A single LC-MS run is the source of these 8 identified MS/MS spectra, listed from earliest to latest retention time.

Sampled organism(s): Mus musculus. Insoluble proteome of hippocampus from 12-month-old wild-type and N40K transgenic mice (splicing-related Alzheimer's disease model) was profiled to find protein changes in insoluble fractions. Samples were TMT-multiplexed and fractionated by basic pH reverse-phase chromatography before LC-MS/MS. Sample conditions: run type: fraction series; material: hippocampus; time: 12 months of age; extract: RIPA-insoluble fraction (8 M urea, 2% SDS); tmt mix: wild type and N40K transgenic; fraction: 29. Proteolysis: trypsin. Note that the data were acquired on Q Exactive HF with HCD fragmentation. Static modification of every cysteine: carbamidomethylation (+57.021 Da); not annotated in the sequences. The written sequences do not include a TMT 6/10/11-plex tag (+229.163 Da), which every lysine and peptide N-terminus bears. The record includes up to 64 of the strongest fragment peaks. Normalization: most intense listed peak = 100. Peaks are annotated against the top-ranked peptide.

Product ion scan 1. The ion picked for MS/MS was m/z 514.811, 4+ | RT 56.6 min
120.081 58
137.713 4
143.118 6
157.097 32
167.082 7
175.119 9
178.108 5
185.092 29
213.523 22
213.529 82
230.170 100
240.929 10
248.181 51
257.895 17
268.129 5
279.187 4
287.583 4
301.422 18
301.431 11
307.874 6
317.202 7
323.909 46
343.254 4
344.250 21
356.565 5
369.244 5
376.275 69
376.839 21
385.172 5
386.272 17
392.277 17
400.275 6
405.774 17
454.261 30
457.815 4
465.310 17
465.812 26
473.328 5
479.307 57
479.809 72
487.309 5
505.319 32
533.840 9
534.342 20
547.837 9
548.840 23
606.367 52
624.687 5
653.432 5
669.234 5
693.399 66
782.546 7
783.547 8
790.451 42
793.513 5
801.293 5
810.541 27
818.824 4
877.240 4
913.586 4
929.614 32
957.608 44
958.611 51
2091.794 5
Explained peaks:
| m/z | ion |
|---|---|
| 376.275 | y1 +K |
| 505.319 | y2 +E |
| 606.367 | y3 +T |
| 693.399 | y4 +S |
| 790.451 | y5 +P |
| 386.272 | b1 +R |
| 810.541 | b5 |
| 405.774 | b5 2+ |
| 957.608 | b6 +F |
| 479.307 | b6 2+ |
| 547.837 | b7 2+ +H |
| 487.309 | y2-H2O |
| 465.310 | b2-H2O |
| 793.513 | b5-NH3 |
| 782.546 | a5 |
| 929.614 | a6 |
| 120.081 | imm F |
| 230.170 | intact tag |
| 479.809 | b6 2+ isotope |
| 783.547 | a5 isotope |
| 958.611 | b6 isotope |
Peptide matches: {"RPLTLFHAVPSTEK with an M+2 precursor": "near certain"}

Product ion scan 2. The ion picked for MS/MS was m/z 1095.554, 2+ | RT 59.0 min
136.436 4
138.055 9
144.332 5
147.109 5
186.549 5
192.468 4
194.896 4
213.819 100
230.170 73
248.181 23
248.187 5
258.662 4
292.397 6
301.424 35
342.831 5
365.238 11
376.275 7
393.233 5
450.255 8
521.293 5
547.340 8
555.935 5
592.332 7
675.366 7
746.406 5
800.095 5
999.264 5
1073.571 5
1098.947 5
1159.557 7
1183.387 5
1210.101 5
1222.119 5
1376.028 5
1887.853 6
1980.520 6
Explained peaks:
| m/z | ion |
|---|---|
| 376.275 | y1 +K |
| 547.340 | y3 +GN |
| 393.233 | b1 +Y |
| 450.255 | b2 +G |
| 521.293 | b3 +A |
| 592.332 | b4 +A |
| 675.366 | b5-CH4SO |
| 746.406 | b6-CH4SO |
| 365.238 | a1 |
| 230.170 | intact tag |
Peptide matches: {"YGAAM(+15.99)ALGICCAGTGNK with an M+1 precursor": "very likely"}

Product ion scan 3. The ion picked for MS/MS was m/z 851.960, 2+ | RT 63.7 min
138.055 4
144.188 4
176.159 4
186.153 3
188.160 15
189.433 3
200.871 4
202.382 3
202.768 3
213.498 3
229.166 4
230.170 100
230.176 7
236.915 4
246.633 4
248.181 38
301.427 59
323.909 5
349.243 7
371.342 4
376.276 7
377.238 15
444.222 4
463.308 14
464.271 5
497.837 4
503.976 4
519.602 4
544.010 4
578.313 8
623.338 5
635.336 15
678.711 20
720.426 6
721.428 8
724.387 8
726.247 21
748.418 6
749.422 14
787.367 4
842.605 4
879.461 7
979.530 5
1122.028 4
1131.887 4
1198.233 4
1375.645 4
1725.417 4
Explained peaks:
| m/z | ion |
|---|---|
| 376.276 | y1 +K |
| 463.308 | y2 +S |
| 623.338 | y3 +C |
| 724.387 | y4 +T |
| 377.238 | b1 +F |
| 464.271 | b2 +S |
| 578.313 | b3 +N |
| 635.336 | b4 +G |
| 748.418 | b5 +L |
| 879.461 | b6 +M |
| 349.243 | a1 |
| 720.426 | a5 |
| 230.170 | intact tag |
| 721.428 | a5 isotope |
| 749.422 | b5 isotope |
Peptide matches: {"FSNGLMVTCSK with an M+1 precursor": "near certain"}

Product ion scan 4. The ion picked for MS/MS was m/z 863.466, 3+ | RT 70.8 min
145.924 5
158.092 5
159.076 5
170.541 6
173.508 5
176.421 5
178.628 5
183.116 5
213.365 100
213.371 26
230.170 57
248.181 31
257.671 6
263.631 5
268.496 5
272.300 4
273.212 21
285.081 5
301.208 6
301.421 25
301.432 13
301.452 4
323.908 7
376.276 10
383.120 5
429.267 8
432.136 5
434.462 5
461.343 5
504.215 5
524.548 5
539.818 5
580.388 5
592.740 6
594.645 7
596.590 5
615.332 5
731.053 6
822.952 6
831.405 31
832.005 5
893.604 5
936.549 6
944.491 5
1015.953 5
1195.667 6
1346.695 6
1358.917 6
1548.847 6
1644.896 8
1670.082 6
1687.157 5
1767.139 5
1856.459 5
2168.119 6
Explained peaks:
| m/z | ion |
|---|---|
| 376.276 | y1 +K |
| 936.549 | y5 |
| 301.208 | b1 +A |
| 429.267 | b2 +Q |
| 615.332 | b4 +GE |
| 831.405 | b6 +TD |
| 944.491 | b7 +L |
| 273.212 | a1 |
| 230.170 | intact tag |
Peptide matches: {"AQGETDLPPGVLEDERFQK with an M+1 precursor": "very likely"}

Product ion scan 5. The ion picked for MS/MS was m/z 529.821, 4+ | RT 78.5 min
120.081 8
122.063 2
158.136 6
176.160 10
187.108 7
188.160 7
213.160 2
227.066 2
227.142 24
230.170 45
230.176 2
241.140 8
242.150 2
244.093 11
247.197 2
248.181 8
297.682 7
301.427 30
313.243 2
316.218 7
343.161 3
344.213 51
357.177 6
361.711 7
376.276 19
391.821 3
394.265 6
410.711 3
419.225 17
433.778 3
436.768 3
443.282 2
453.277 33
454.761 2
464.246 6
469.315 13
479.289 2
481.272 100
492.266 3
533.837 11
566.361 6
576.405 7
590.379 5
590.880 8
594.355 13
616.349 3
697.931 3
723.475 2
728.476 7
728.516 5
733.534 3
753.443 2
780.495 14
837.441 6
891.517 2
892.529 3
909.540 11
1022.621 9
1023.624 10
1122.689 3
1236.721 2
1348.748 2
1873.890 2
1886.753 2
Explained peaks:
| m/z | ion |
|---|---|
| 376.276 | y1 +K |
| 733.534 | y2 +K |
| 469.315 | y4 2+ +GF |
| 533.837 | y5 2+ +E |
| 590.379 | y6 2+ +L |
| 344.213 | b1 +N |
| 481.272 | b2 +H |
| 241.140 | b2 2+ |
| 594.355 | b3 +L |
| 297.682 | b3 2+ |
| 361.711 | b4 2+ +Q |
| 837.441 | b5 +D |
| 419.225 | b5 2+ |
| 464.246 | b2-NH3 |
| 410.711 | b5-NH3 2+ |
| 316.218 | a1 |
| 453.277 | a2 |
| 566.361 | a3 |
| 213.160 | internal VL |
| 242.150 | internal LQ |
| 244.093 | internal QD |
| 343.161 | internal QDV |
| 357.177 | internal LQD |
| 120.081 | imm F |
| 230.170 | intact tag |
| 590.880 | y6 2+ isotope |
Peptide matches: {"NHLQDVLEGFKK with an M+1 precursor": "near certain"}

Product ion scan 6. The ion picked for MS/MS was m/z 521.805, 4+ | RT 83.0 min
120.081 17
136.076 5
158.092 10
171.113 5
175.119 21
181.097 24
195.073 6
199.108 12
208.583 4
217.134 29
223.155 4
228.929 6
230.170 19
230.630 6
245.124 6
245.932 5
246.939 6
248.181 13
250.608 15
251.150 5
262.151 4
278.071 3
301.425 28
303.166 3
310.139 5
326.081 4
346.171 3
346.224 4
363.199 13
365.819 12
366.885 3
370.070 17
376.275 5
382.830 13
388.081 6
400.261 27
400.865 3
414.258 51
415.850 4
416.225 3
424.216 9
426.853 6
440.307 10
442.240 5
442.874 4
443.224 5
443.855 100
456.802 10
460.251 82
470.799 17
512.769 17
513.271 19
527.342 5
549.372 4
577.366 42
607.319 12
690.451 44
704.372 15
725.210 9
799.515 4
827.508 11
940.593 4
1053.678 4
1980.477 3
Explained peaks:
| m/z | ion |
|---|---|
| 175.119 | y1 +R |
| 262.151 | y2 +S |
| 363.199 | y3 +T |
| 460.251 | y4 +P |
| 230.630 | y4 2+ |
| 607.319 | y5 +F |
| 704.372 | y6 +P |
| 440.307 | b2 +PL |
| 577.366 | b3 +H |
| 690.451 | b4 +L |
| 827.508 | b5 +H |
| 414.258 | b5 2+ |
| 940.593 | b6 +I |
| 470.799 | b6 2+ |
| 1053.678 | b7 +I |
| 527.342 | b7 2+ |
| 158.092 | y1-NH3 |
| 245.124 | y2-NH3 |
| 346.171 | y3-NH3 |
| 442.240 | y4-H2O |
| 443.224 | y4-NH3 |
| 549.372 | a3 |
| 799.515 | a5 |
| 171.113 | internal PT-CO |
| 181.097 | internal PT-H2O |
| 199.108 | internal PT |
| 223.155 | internal LH-CO |
| 251.150 | internal LH |
| 120.081 | imm F |
| 230.170 | intact tag |
Peptide matches: {"PLHLHIIPTEPFPTSR": "near certain"}

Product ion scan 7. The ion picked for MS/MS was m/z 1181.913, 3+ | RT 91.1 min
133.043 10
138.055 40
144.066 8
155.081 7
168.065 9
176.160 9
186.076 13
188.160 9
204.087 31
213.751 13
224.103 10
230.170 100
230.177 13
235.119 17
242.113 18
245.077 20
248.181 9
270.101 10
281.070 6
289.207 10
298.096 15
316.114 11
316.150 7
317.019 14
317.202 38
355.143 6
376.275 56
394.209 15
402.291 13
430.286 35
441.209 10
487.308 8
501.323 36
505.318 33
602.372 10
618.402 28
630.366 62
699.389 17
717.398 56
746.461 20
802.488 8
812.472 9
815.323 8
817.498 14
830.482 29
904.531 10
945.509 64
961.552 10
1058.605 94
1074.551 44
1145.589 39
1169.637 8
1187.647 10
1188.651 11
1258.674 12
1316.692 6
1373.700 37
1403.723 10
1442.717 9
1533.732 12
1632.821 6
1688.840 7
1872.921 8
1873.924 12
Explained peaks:
| m/z | ion |
|---|---|
| 376.275 | y1 +K |
| 505.318 | y2 +E |
| 618.402 | y3 +L |
| 746.461 | y4 +Q |
| 817.498 | y5 +A |
| 904.531 | y6 +S |
| 961.552 | y7 +G |
| 1058.605 | y8 +P |
| 1187.647 | y9 +E |
| 1316.692 | y10 +E |
| 1403.723 | y11 +S |
| 1688.840 | y14 +GPM |
| 1872.921 | y16 +PS |
| 317.202 | b1 +S |
| 430.286 | b2 +L |
| 501.323 | b3 +A |
| 630.366 | b4 +E |
| 717.398 | b5 +S |
| 830.482 | b6 +I |
| 945.509 | b7 +D |
| 1074.551 | b8 +E |
| 1145.589 | b9 +A |
| 1258.674 | b10 +L |
| 1373.700 | b11 +N(+0.98) |
| 1533.732 | b12 +C |
| 487.308 | y2-H2O |
| 1169.637 | y9-H2O |
| 699.389 | b5-H2O |
| 812.472 | b6-H2O |
| 289.207 | a1 |
| 402.291 | a2 |
| 602.372 | a4 |
| 802.488 | a6 |
| 155.081 | internal GP |
| 224.103 | internal PSG-H2O |
| 235.119 | internal HP |
| 242.113 | internal PSG |
| 245.077 | internal DE |
| 270.101 | internal CH-CO |
| 298.096 | internal CH |
| 316.114 | internal DEA |
| 316.150 | internal SID |
| 441.209 | internal PGSAQ |
| 133.043 | imm C(cam) |
| 230.170 | intact tag |
| 1188.651 | y9 isotope |
| 1873.924 | y16 isotope |
Peptide matches: {"SLAESIDEALN(+0.98)CHPSGPMSEEPGSAQLEK with an M+1 precursor": "very likely"}

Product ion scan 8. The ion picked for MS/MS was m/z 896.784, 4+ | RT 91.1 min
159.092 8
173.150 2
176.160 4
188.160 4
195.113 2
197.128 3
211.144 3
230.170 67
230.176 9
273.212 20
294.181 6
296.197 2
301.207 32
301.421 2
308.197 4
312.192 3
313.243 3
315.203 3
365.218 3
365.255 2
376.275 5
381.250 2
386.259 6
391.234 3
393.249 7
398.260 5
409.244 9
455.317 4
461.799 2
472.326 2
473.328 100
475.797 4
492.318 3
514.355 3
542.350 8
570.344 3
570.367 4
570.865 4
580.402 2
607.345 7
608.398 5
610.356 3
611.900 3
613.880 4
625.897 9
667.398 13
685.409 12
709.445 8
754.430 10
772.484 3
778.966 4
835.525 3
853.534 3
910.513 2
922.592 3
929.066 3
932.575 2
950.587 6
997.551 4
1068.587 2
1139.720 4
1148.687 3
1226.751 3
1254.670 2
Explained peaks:
| m/z | ion |
|---|---|
| 376.275 | y1 +K |
| 473.328 | y2 +P |
| 685.409 | y4 +PD |
| 1139.720 | y6 +PK |
| 570.367 | y6 2+ |
| 1226.751 | y7 +S |
| 613.880 | y7 2+ |
| 301.207 | b1 +A |
| 398.260 | b2 +P |
| 608.398 | b4 +PL |
| 709.445 | b5 +T |
| 625.897 | b8 2+ +PSK |
| 772.484 | b11 2+ +PPV |
| 929.066 | b14 2+ +VVD |
| 455.317 | y2-H2O |
| 570.344 | y3-H2O |
| 667.398 | y4-H2O |
| 273.212 | a1 |
| 580.402 | a4 |
| 195.113 | internal PP |
| 197.128 | internal PV |
| 211.144 | internal PL |
| 294.181 | internal PPV |
| 296.197 | internal PVV |
| 308.197 | internal PPL |
| 312.192 | internal PLT |
| 393.249 | internal PPVV |
| 409.244 | internal PPLT |
| 492.318 | internal PPVVV |
| 542.350 | internal PSK |
| 607.345 | internal PPVVVD |
| 835.525 | internal PSKPPV |
| 853.534 | internal PLTPSK |
| 159.092 | imm W |
| 230.170 | intact tag |
| 570.865 | y6 2+ isotope |
Peptide matches: {"APPLTPSKPPVVVDWASGVSPKPDPK with an M+1 precursor": "very likely"}